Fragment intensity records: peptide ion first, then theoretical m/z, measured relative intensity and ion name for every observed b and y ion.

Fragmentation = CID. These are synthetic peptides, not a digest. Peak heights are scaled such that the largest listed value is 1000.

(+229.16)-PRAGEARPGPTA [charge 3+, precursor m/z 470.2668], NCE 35
	277.684|30 = b3²⁺
	288.155|40 = y3
	327.223|10 = b1
	335.188|20 = y7²⁺
	345.177|20 = y4
	370.716|40 = b5²⁺
	406.235|10 = b6²⁺
	442.230|110 = y5
	463.738|30 = y10²⁺
	484.285|220 = b7²⁺
	532.812|50 = b8²⁺
	554.361|50 = b3
	561.323|1000 = b9²⁺
	660.373|130 = b11²⁺
	669.368|60 = y7
	855.432|10 = y9

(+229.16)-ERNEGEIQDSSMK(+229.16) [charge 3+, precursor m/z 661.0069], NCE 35
	258.161|30 = b2²⁺
	315.182|50 = b3²⁺
	359.213|50 = b1
	376.276|240 = y1
	379.703|180 = b4²⁺
	408.214|50 = b5²⁺
	472.735|410 = b6²⁺
	507.316|230 = y2
	515.314|90 = b2
	529.277|170 = b7²⁺
	593.307|530 = b8²⁺
	594.348|350 = y3
	612.311|30 = y9²⁺
	629.357|60 = b3
	650.820|1000 = b9²⁺
	681.380|860 = y4
	694.336|200 = b10²⁺
	737.852|170 = b11²⁺
	758.399|40 = b4
	796.407|400 = y5
	803.372|100 = b12²⁺
	811.904|120 = y12²⁺
	815.421|20 = b5
	924.466|110 = y6
	944.464|140 = b6
	1037.550|80 = y7
	1057.548|80 = b7
	1185.606|20 = b8
	1223.614|50 = y9
	1300.633|40 = b9

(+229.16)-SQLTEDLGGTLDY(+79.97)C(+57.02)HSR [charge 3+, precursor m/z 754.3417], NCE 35
	262.151|50 = y2
	280.124|20 = y4²⁺
	317.202|30 = b1
	399.210|120 = y3
	401.639|230 = y5²⁺
	445.261|120 = b2
	459.152|110 = y6²⁺
	515.694|190 = y7²⁺
	558.345|310 = b3
	559.241|200 = y4
	566.218|240 = y8²⁺
	594.729|520 = y9²⁺
	623.240|550 = y10²⁺
	659.393|250 = b4
	679.782|420 = y11²⁺
	737.295|370 = y12²⁺
	788.435|160 = b5
	801.816|20 = y13²⁺
	802.270|330 = y5
	852.340|30 = y14²⁺
	903.462|1000 = b6
	917.297|930 = y6
	972.911|20 = y16²⁺
	1000.437|160 = b15²⁺
	1016.546|450 = b7
	1030.381|440 = y7
	1043.953|80 = b16²⁺
	1073.568|320 = b8
	1130.589|150 = b9
	1131.429|180 = y8
	1188.450|110 = y9
	1231.637|140 = b10
	1245.472|240 = y10
	1344.721|10 = b11
	1459.748|60 = b12

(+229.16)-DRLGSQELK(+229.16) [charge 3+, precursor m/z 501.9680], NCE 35
	188.642|25 = y1²⁺
	245.184|50 = y2²⁺
	251.153|150 = b2²⁺
	307.695|25 = b3²⁺
	336.206|100 = b4²⁺
	345.197|300 = b1
	376.276|950 = y1
	379.722|200 = b5²⁺
	417.250|25 = y5²⁺
	443.751|350 = b6²⁺
	489.360|1000 = y2
	508.272|275 = b7²⁺
	564.814|275 = b8²⁺
	580.353|400 = y8²⁺
	618.402|500 = y3
	746.461|100 = y4
	1003.599|50 = y7
	1015.537|25 = b7
	1128.621|25 = b8

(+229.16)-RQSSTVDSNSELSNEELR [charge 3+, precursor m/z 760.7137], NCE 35
	288.203|60 = y2
	330.669|20 = y5²⁺
	386.271|30 = b1
	395.224|60 = b5²⁺
	417.246|60 = y3
	430.727|60 = y7²⁺
	444.759|60 = b6²⁺
	502.272|1000 = b7²⁺
	546.288|120 = y4
	601.362|20 = b3
	602.810|300 = b9²⁺
	646.326|110 = b10²⁺
	660.331|90 = y5
	688.394|60 = b4
	696.815|130 = y12²⁺
	710.847|540 = b11²⁺
	746.350|80 = y13²⁺
	747.363|270 = y6
	767.389|50 = b12²⁺
	789.442|30 = b5
	796.874|10 = y14²⁺
	810.905|70 = b13²⁺
	860.447|310 = y7
	867.926|80 = b14²⁺
	888.510|30 = b6
	932.448|150 = b15²⁺
	989.490|140 = y8
	996.969|260 = b16²⁺
	1003.537|80 = b7
	1053.511|120 = b17²⁺
	1076.522|140 = y9
	1090.569|20 = b8
	1190.565|30 = y10
	1204.612|20 = b9
	1277.597|310 = y11
	1392.624|30 = y12
	1420.687|10 = b11

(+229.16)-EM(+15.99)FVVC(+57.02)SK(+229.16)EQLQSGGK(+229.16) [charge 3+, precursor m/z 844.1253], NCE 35
	490.319|333 = y3
	577.351|667 = y4
	705.409|333 = y5
	760.446|667 = y10²⁺
	792.912|1000 = b9²⁺
	818.493|333 = y6
	856.941|333 = b10²⁺
	889.995|667 = y12²⁺
	913.483|667 = b11²⁺
	946.552|667 = y7
	977.513|333 = b12²⁺
	1021.029|333 = b13²⁺

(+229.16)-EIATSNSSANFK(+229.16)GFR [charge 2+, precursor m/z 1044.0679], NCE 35
	322.187|26 = y2
	359.213|500 = b1
	379.209|77 = y3
	472.297|449 = b2
	543.334|500 = b3
	621.843|26 = y9²⁺
	644.382|256 = b4
	722.381|64 = y11²⁺
	731.414|141 = b5
	736.467|128 = y4
	772.905|51 = y12²⁺
	808.423|179 = y13²⁺
	845.457|256 = b6
	854.967|141 = b12²⁺
	864.965|1000 = y14²⁺
	883.535|231 = y5
	932.489|141 = b7
	957.012|256 = b14²⁺
	997.578|256 = y6
	1019.521|141 = b8
	1068.615|154 = y7
	1090.558|77 = b9
	1155.647|244 = y8
	1204.601|179 = b10
	1242.679|256 = y9
	1351.669|77 = b11
	1356.722|218 = y10
	1443.754|564 = y11
	1544.802|500 = y12
	1615.839|603 = y13
	1708.927|154 = b12
	1728.923|346 = y14
	1765.948|26 = b13
	1913.017|308 = b14

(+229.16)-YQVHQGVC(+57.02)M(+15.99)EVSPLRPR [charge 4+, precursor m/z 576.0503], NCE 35
	272.172|177 = y2
	319.708|59 = y5²⁺
	363.224|118 = y6²⁺
	379.213|353 = b4²⁺
	412.759|412 = y7²⁺
	443.243|412 = b5²⁺
	471.753|294 = b6²⁺
	477.280|59 = y8²⁺
	521.292|412 = b2
	550.798|118 = y9²⁺
	561.280|294 = y14³⁺
	601.303|118 = b8²⁺
	620.361|588 = b3
	630.813|235 = y10²⁺
	638.410|118 = y5
	674.821|59 = b9²⁺
	677.343|765 = b15³⁺
	680.347|118 = y11²⁺
	708.858|1000 = y12²⁺
	709.694|294 = b16³⁺
	725.442|118 = y6
	739.342|353 = b10²⁺
	757.419|294 = b4
	772.887|588 = y13²⁺
	841.417|59 = y14²⁺

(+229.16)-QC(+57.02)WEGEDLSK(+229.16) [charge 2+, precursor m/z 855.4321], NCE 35
	358.229|170 = b1
	376.276|190 = y1
	463.308|180 = y2
	518.259|170 = b2
	576.392|980 = y3
	676.821|70 = y9²⁺
	691.419|240 = y4
	704.339|160 = b3
	820.461|50 = y5
	833.381|490 = b4
	877.483|480 = y6
	890.403|60 = b5
	1006.525|180 = y7
	1019.445|220 = b6
	1134.472|1000 = b7
	1192.605|200 = y8
	1247.556|140 = b8
	1334.588|140 = b9
	1352.635|350 = y9

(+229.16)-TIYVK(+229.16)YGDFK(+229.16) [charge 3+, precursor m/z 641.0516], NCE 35
	331.218|110 = b1
	376.276|70 = y1
	444.302|110 = b2
	523.344|920 = y2
	532.349|220 = b5²⁺
	607.365|140 = b3
	608.361|150 = y6²⁺
	613.881|160 = b6²⁺
	657.895|70 = y7²⁺
	695.393|160 = y4
	699.905|1000 = b8²⁺
	706.434|90 = b4
	739.426|210 = y8²⁺
	773.440|70 = b9²⁺
	795.968|320 = y9²⁺
	858.456|160 = y5
	1063.692|10 = b5
	1215.714|20 = y6
	1398.803|20 = b8

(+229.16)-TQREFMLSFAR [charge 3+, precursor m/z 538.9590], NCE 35
	175.119|120 = y1
	246.156|30 = y2
	297.174|20 = y5²⁺
	308.192|230 = b3²⁺
	331.218|50 = b1
	372.714|190 = b4²⁺
	393.224|100 = y3
	446.248|100 = b5²⁺
	459.276|80 = b2
	480.257|340 = y4
	500.750|250 = y8²⁺
	511.768|120 = b6²⁺
	568.310|160 = b7²⁺
	578.800|40 = y9²⁺
	593.341|340 = y5
	611.826|420 = b8²⁺
	615.378|40 = b3
	642.830|240 = y10²⁺
	685.360|470 = b9²⁺
	720.879|1000 = b10²⁺
	724.381|180 = y6
	744.420|40 = b4
	871.449|130 = y7
	891.489|20 = b5
	1000.492|90 = y8
	1022.529|20 = b6
	1222.645|10 = b8